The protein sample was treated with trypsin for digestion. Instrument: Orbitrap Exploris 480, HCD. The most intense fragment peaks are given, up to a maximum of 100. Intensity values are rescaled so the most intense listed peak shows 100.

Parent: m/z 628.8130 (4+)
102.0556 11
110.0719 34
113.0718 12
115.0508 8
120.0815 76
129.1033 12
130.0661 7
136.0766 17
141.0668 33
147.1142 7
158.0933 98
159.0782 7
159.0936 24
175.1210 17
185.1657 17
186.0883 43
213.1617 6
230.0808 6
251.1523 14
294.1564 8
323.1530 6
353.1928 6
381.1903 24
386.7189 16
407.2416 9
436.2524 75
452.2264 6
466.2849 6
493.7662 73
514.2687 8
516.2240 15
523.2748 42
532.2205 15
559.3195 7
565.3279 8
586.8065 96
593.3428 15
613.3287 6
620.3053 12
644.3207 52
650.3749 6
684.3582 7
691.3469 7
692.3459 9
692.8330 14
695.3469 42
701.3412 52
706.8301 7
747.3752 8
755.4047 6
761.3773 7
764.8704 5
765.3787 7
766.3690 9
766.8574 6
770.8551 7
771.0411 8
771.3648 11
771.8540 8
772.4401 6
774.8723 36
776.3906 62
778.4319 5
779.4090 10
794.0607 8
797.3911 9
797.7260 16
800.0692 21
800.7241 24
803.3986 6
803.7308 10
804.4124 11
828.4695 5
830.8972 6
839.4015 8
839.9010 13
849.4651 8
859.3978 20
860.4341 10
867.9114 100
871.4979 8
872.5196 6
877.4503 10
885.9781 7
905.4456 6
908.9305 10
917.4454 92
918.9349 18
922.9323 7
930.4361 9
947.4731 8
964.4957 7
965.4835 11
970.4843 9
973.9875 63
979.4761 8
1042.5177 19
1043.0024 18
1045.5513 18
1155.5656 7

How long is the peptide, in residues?
Number of residues: 23.

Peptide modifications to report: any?
No.

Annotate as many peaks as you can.
ion	m/z
E immonium	102.0556
H immonium	110.0719
F immonium	120.0815
internal-AS-H2O	141.0668
a2	158.0933
internal-AS	159.0782
W immonium	159.0936
y1	175.1210
internal-LV-CO	185.1657
b2	186.0883
internal-LV	213.1617
internal-ND	230.0808
internal-HL	251.1523
internal-GVH	294.1564
internal-SGVH	381.1903
y7++	386.7189
internal-GVHL	407.2416
y8++	436.2524
y9++	493.7662
y4	559.3195
y10++	586.8065
y5-NH3	613.3287
y11++	644.3207
y6-NH3	684.3582
y12-H2O++	692.3459
y12-NH3++	692.8330
y18+++	695.3469
y12++	701.3412
y20+++	747.3752
y7-NH3	755.4047
y13-NH3++	766.3690
y7	772.4401
y13++	774.8723
y21+++	776.3906
b8	778.4319
y22+++	800.0692
y14-NH3++	830.8972
y14++	839.4015
y14++ isotope	839.9010
y15-NH3++	859.3978
y15++	867.9114
y8	871.4979
y16-NH3++	908.9305
y16++	917.4454
b10-NH3	947.4731
b10	964.4957
y17-NH3++	965.4835
y17++	973.9875
y18++	1042.5177

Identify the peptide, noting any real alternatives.
NASGVHLVGEFNDWDVAAAPMRR (99%)